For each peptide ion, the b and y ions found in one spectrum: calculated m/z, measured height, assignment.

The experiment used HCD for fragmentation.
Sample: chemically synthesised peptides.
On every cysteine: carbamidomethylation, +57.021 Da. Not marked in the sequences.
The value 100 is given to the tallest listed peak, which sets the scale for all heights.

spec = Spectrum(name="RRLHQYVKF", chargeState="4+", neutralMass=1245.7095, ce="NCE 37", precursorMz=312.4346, masses=[157.108, 166.086, 213.650, 282.180, 294.181, 313.210, 346.209, 393.250, 426.294, 427.741, 563.352, 691.411], heights=[50, 35, 8, 100, 38, 13, 52, 4, 33, 9, 16, 4], label=["b_2^2+", "y_1", "b_3^2+", "b_4^2+", "y_2", "b_2", "b_5^2+", "y_3", "b_3", "b_6^2+", "b_4", "b_5"])

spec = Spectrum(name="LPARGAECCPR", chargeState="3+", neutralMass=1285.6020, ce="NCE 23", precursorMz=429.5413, masses=[136.589, 175.119, 211.144, 272.172, 283.674, 296.620, 348.195, 432.202, 538.740, 566.341, 587.266, 592.233, 695.383, 721.276], heights=[1, 1, 2, 2, 1, 1, 1, 2, 20, 1, 100, 2, 1, 1], label=["y_2^2+", "y_1", "b_2", "y_2", "b_6^2+", "y_4^2+", "b_7^2+", "y_3", "y_9^2+", "b_6", "y_10^2+", "y_4", "b_7", "y_5"])

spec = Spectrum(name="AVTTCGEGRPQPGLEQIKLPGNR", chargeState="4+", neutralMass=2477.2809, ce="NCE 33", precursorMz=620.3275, masses=[171.113, 175.119, 222.122, 272.160, 342.711, 346.183, 399.253, 443.236, 463.283, 556.320, 587.336, 627.798, 630.350, 649.357, 656.309, 661.383, 684.415, 702.701, 730.716, 736.383, 770.066, 773.939, 797.499, 880.500, 925.558, 945.021, 973.532, 1053.547, 1254.590], heights=[48, 3, 3, 13, 6, 3, 2, 73, 6, 39, 15, 3, 7, 62, 4, 22, 40, 100, 8, 54, 99, 7, 12, 8, 7, 3, 12, 15, 2], label=["b_2", "y_1", "y_4^2+", "b_3", "y_6^2+", "y_3", "y_7^2+", "y_4", "y_8^2+", "y_5", "y_16^3+", "b_12^2+", "y_17^3+", "y_18^3+", "b_13^2+", "y_12^2+", "y_6", "y_19^3+", "b_21^3+", "y_20^3+", "y_21^3+", "y_14^2+", "y_7", "y_16^2+", "y_8", "y_17^2+", "y_18^2+", "y_19^2+", "b_12"])

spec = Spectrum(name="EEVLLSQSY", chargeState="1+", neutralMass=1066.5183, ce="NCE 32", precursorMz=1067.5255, masses=[182.081, 259.092, 269.113, 358.161, 397.172, 471.245, 484.204, 584.329, 597.288, 671.361, 710.372, 799.420, 886.452], heights=[8, 55, 7, 100, 3, 36, 3, 6, 1, 2, 1, 1, 1], label=["y_1", "b_2", "y_2", "b_3", "y_3", "b_4", "y_4", "b_5", "y_5", "b_6", "y_6", "b_7", "b_8"])

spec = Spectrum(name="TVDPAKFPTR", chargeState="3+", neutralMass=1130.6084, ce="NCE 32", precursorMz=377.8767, masses=[175.119, 187.113, 201.123, 260.648, 276.167, 316.150, 324.695, 360.214, 373.219, 408.740, 413.203, 466.253, 484.240, 515.788, 520.288, 648.383, 719.420, 816.473, 931.500], heights=[26, 8, 19, 1, 9, 6, 11, 8, 93, 74, 2, 10, 1, 1, 100, 63, 53, 11, 1], label=["y_1", "y_3^2+", "b_2", "y_4^2+", "y_2", "b_3", "y_5^2+", "y_6^2+", "y_3", "y_7^2+", "b_4", "y_8^2+", "b_5", "y_9^2+", "y_4", "y_5", "y_6", "y_7", "y_8"])

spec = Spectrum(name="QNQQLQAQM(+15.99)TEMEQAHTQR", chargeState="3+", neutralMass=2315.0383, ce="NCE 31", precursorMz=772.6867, masses=[175.119, 243.109, 271.146, 303.178, 306.664, 371.167, 404.225, 499.226, 500.735, 541.284, 612.310, 612.321, 615.780, 689.298, 740.369, 740.380, 753.327, 788.846, 852.875, 869.422, 909.417, 973.446, 1000.463, 1129.505, 1230.553, 1377.589], heights=[40, 58, 7, 35, 8, 79, 81, 10, 29, 98, 96, 96, 27, 41, 81, 81, 28, 71, 25, 88, 58, 13, 100, 56, 49, 15], label=["y_1", "b_2", "y_4^2+", "y_2", "y_5^2+", "b_3", "y_3", "b_4", "y_8^2+", "y_4", "b_5", "y_5", "y_10^2+", "y_11^2+", "b_6", "y_6", "y_12^2+", "y_13^2+", "y_14^2+", "y_7", "y_15^2+", "y_16^2+", "y_8", "y_9", "y_10", "y_11"])